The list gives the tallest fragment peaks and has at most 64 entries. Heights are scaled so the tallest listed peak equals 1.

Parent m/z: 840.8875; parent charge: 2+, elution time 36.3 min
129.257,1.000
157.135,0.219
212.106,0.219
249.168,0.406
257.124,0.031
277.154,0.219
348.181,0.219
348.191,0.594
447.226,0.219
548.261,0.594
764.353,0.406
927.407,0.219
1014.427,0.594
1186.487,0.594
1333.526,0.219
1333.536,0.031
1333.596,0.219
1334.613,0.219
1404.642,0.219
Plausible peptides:
#1 IYAFGDSYTDTGNTR (0.90)
Intensity explained: 64%
Annotated peaks:
- b3, 348.191
- y5, 548.261
- y9, 1014.427
- y11, 1186.487
- a2, 249.168
- y7, 764.353
- b2, 277.154
- y4, 447.226
- y8, 927.407
- y13, 1404.642
- y12, 1333.536

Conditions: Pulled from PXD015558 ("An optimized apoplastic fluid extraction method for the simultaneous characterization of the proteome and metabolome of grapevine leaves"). Sample from Vitis vinifera. The study optimises a vacuum-infiltration-centrifugation method to extract apoplastic fluid from grapevine leaves for simultaneous proteome and metabolome profiling. Two cultivars, Trincadeira and Regent, were sampled from clonal plants. Proteins were fractionated by 1D gel and digested in-gel. Sample details: material: leaf apoplastic fluid; extract: apoplastic proteins, methanol/ammonium acetate precipitated, in-gel trypsin digest. The sample was digested using trypsin. The mass spectrometer used for acquisition was TripleTOF 6600.